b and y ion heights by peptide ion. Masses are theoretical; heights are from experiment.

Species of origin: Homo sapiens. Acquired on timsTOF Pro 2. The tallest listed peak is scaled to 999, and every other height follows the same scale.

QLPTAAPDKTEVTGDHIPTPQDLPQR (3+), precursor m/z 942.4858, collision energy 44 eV
427.230 | 447 "y7^2"
440.250 | 256 "b4"
511.287 | 322 "b5"
512.277 | 375 "b10^2"
513.314 | 302 "y4"
582.325 | 256 "b6"
582.822 | 506 "y10^2"
628.341 | 651 "y5"
737.376 | 500 "y13^2"
756.400 | 394 "y6"
831.410 | 999 "b16^2"
837.434 | 743 "y15^2"
853.453 | 237 "y7"
887.952 | 986 "b17^2"
936.479 | 789 "b18^2"
952.479 | 565 "y17^2"
954.500 | 579 "y8"
987.002 | 335 "b19^2"
1051.553 | 835 "y9"
1074.040 | 559 "y19^2"
1099.558 | 447 "b21^2"
1122.566 | 841 "y20^2"
1157.072 | 670 "b22^2"
1158.085 | 519 "y21^2"
1164.637 | 638 "y10"
1213.614 | 440 "b23^2"
1292.654 | 460 "y24^2"
1301.696 | 276 "y11"
1473.745 | 59 "y13"

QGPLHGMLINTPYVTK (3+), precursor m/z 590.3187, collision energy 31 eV
248.160 | 399 "y2"
347.229 | 232 "y3"
361.176 | 372 "b7^2"
417.718 | 356 "b8^2"
510.292 | 186 "y4"
533.283 | 349 "b5"
590.305 | 236 "b6"
590.326 | 380 "y10^2"
607.345 | 999 "y5"
687.366 | 333 "y12^2"
708.393 | 546 "y6"
721.345 | 252 "b7"
743.908 | 364 "y13^2"
792.434 | 310 "y14^2"
820.945 | 391 "y15^2"
822.436 | 496 "y7"
834.429 | 717 "b8"
935.520 | 260 "y8"
947.513 | 314 "b9"
1048.604 | 244 "y9"
1061.556 | 35 "b10"
1179.644 | 298 "y10"

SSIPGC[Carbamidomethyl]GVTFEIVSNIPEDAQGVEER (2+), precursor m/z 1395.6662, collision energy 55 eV
433.204 | 919 "y3"
532.273 | 999 "y4"
589.294 | 557 "y5"
659.282 | 964 "b7"
758.350 | 495 "b8"
788.390 | 699 "y7"
859.398 | 195 "b9"
903.417 | 327 "y8"
1129.512 | 813 "y10"
1135.509 | 681 "b11"
1242.596 | 477 "y11"
1248.593 | 451 "b12"
1356.639 | 495 "y12"
1443.671 | 177 "y13"
1542.740 | 336 "y14"
1548.736 | 637 "b15"
1655.823 | 530 "y15"

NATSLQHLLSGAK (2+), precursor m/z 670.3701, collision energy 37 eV
275.171 | 999 "y3"
362.203 | 366 "y4"
374.167 | 390 "b4"
475.287 | 349 "y5"
588.372 | 674 "y6"
725.430 | 406 "y7"
752.369 | 747 "b7"
853.489 | 634 "y8"
865.453 | 487 "b8"
966.573 | 723 "y9"
978.537 | 503 "b9"
1053.605 | 471 "y10"
1065.569 | 171 "b10"
1154.653 | 357 "y11"

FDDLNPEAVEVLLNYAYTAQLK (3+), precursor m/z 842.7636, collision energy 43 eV
459.293 | 484 "y4"
491.214 | 484 "b4"
560.340 | 699 "y5"
605.257 | 546 "b5"
702.309 | 661 "b6"
723.404 | 546 "y6"
794.441 | 515 "y7"
902.389 | 999 "b8"
957.504 | 469 "y8"
1001.457 | 538 "b9"
1071.547 | 238 "y9"
1184.631 | 546 "y10"
1229.568 | 338 "b11"
1297.715 | 161 "y11"

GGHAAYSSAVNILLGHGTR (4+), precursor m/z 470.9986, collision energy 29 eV
252.109 | 305 "b3"
320.680 | 317 "y6^2"
323.146 | 227 "b4"
333.188 | 801 "y3"
394.183 | 185 "b5"
470.247 | 248 "y4"
527.268 | 266 "y5"
540.320 | 413 "y10^2"
557.247 | 290 "b6"
640.353 | 999 "y6"
644.279 | 102 "b7"
731.311 | 278 "b8"
753.437 | 389 "y7"
802.348 | 180 "b9"
803.410 | 141 "b17^2"
866.521 | 413 "y8"
901.416 | 191 "b10"
980.564 | 200 "y9"

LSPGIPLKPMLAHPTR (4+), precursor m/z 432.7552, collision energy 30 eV
373.219 | 57 "y3"
413.224 | 386 "y7^2"
461.750 | 244 "y8^2"
510.278 | 189 "y4"
525.797 | 224 "y9^2"
581.315 | 200 "y5"
630.866 | 134 "y11^2"
694.399 | 140 "y6"
715.919 | 209 "y13^2"
825.440 | 213 "y7"
922.493 | 999 "y8"
1050.588 | 182 "y9"
1163.672 | 86 "y10"

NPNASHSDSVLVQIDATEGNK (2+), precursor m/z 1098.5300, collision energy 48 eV
548.267 | 839 "y5"
619.305 | 752 "y6"
910.365 | 999 "b9"
1373.727 | 296 "y13"

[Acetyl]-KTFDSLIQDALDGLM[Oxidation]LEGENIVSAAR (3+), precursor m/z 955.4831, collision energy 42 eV
308.692 | 473 "y6^2"
365.714 | 473 "y7^2"
488.261 | 473 "b8^2"
1009.497 | 999 "y19^2"
1475.752 | 473 "y14"